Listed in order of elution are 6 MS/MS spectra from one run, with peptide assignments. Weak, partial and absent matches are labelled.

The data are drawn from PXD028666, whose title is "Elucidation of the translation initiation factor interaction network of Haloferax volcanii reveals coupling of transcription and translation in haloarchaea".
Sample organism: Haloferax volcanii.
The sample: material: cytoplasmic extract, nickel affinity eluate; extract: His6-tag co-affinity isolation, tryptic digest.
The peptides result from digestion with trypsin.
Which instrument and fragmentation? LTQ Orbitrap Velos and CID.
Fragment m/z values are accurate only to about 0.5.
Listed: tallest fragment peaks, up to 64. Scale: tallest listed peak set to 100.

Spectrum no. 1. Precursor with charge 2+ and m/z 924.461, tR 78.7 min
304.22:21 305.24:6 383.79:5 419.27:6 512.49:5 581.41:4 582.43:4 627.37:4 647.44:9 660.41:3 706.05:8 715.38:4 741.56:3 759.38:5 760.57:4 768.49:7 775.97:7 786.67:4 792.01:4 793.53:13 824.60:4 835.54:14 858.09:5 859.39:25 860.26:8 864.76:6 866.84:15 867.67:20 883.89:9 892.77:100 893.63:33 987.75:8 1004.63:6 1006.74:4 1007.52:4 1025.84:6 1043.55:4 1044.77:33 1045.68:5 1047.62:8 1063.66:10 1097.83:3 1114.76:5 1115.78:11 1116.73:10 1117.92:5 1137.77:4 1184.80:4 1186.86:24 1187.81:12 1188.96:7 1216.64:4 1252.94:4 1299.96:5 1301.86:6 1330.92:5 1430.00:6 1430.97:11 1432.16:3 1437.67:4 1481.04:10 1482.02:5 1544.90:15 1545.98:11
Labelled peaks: 304.22 is y2; 419.27 is y3; 647.44 is y5; 715.38 is b7-H2O; 786.67 is b8-H2O; 793.53 is y15(2+); 859.39 is y7; 860.26 is y7 isotope; 987.75 is y8; 1044.77 is y9; 1045.68 is y9 isotope; 1097.83 is y10-H2O; 1115.78 is y10; 1116.73 is y10 isotope; 1184.80 is b12-NH3; 1186.86 is y11; 1187.81 is y11 isotope; 1299.96 is y12; 1330.92 is b13; 1430.00 is b14; 1544.90 is b15; 1545.98 is b15 isotope
Top hit: DM[Oxidation]GQTIAAGKVLEVN[Deamidated]ER
Reliability: almost certain
Modified residues: oxidation on M2 and deamidation on N15 | Matched intensity: 39% | Bond coverage: 11 of 16 | Precursor neutral mass: 1846.907 Da

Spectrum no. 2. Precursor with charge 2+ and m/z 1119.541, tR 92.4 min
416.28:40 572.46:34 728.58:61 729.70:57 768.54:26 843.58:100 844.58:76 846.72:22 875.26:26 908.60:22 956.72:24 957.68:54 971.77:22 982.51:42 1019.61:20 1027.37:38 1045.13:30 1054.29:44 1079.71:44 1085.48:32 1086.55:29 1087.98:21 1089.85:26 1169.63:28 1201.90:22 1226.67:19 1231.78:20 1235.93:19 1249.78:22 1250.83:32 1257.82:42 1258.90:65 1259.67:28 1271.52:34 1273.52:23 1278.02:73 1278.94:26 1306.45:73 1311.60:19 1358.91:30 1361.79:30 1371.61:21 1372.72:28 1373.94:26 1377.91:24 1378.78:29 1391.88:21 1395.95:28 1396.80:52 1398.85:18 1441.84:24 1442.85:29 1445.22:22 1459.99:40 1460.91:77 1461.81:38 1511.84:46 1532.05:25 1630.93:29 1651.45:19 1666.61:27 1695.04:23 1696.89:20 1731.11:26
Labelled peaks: 416.28 is y3; 572.46 is y5; 728.58 is y7; 843.58 is y8; 956.72 is y9; 1085.48 is y10; 1257.82 is y12; 1372.72 is y13; 1378.78 is b13-NH3; 1395.95 is b13; 1441.84 is y14-H2O; 1442.85 is y14-NH3; 1459.99 is y14; 1666.61 is b16
Top hit: TLYMQAASDGDELN[Deamidated]GVGVIQR
Reliability: highly likely
Modified residues: deamidation on N14 | Matched intensity: 25% | Bond coverage: 9 of 20 | Precursor neutral mass: 2237.067 Da

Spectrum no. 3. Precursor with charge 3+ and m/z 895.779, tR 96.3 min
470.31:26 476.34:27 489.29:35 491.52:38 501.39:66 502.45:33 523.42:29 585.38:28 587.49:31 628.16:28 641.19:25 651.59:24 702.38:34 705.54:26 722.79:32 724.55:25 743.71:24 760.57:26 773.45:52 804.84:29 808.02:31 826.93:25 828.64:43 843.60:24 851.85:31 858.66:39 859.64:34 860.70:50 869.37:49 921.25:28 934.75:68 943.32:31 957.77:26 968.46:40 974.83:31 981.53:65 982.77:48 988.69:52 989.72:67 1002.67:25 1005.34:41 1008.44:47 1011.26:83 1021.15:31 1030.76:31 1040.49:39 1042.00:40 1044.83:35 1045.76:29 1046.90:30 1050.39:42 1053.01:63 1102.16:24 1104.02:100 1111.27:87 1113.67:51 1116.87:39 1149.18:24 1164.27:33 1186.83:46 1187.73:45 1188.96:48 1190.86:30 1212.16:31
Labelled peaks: -
Top hit: not identified
Precursor neutral mass: 2684.315 Da

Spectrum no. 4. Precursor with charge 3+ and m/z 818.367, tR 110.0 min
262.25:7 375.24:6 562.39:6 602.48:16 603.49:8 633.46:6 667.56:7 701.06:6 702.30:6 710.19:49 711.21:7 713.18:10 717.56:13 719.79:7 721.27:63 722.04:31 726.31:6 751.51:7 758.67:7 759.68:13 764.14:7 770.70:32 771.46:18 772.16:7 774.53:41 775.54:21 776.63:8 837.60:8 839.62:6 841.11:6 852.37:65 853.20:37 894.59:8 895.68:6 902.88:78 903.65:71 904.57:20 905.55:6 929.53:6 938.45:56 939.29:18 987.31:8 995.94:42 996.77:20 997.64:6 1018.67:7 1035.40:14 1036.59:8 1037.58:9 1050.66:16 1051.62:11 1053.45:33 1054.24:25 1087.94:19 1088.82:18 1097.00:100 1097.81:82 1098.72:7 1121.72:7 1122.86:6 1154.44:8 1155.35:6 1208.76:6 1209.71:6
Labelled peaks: -
Top hit: no reliable match
Precursor neutral mass: 2452.079 Da

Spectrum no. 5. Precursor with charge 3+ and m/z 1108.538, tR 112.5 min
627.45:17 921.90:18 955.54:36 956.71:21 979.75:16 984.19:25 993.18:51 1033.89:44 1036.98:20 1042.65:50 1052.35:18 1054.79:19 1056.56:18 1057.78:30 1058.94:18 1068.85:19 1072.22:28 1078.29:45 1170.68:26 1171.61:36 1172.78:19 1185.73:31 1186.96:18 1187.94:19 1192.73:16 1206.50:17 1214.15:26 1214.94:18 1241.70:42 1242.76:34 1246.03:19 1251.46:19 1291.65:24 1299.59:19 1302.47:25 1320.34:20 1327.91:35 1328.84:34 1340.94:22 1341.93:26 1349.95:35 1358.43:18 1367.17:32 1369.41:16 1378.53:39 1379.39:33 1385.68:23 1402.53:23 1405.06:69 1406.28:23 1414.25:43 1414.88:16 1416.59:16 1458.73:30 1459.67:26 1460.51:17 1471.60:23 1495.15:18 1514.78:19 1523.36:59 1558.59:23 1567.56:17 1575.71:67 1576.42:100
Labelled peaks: 627.45 is y5; 955.54 is y9; 956.71 is y9 isotope; 1056.56 is y10; 1068.85 is b22-H2O(2+); 1170.68 is y11; 1241.70 is y12; 1242.76 is y12 isotope; 1299.59 is y25(2+) or b27(2+); 1378.53 is y27(2+); 1414.25 is y28(2+); 1575.71 is b32(2+)
Top hit: NGVILATGGLGQVYDHTTN[Deamidated]AVANTGDGVAM[Oxidation]AYR
Reliability: less likely
Close rivals: NGVILATGGLGQVYDHTTNAVAN[Deamidated]TGDGVAM[Oxidation]AYR (less likely); NGVILATGGLGQ[Deamidated]VYDHTTNAVANTGDGVAM[Oxidation]AYR (less likely)
The peaks do not settle the modification site.
Precursor neutral mass: 3322.592 Da

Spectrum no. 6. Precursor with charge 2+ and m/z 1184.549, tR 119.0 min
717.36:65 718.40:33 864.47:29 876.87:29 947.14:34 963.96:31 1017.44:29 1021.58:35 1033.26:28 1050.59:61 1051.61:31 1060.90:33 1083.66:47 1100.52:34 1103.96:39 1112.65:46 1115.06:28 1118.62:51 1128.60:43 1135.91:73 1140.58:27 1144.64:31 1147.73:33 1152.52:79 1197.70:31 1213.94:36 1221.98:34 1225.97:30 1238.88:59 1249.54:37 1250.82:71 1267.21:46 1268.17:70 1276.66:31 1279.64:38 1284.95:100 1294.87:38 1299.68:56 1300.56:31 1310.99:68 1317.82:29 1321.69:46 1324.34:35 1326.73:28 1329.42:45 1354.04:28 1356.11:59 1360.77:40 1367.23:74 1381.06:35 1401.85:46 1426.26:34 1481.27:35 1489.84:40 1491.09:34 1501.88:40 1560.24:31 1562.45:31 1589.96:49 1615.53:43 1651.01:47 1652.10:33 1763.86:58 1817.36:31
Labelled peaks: 717.36 is b6; 718.40 is b6 isotope; 864.47 is b7; 1033.26 is b8-NH3; 1050.59 is b8; 1051.61 is b8 isotope; 1197.70 is b9; 1317.82 is y12; 1360.77 is b10; 1489.84 is b11; 1651.01 is y14; 1652.10 is y14 isotope
Top hit: AMRENDFWFYEGAAQFVTGK with an M+1 precursor
Reliability: more likely than not
Precursor neutral mass: 2367.083 Da (M+1 peak)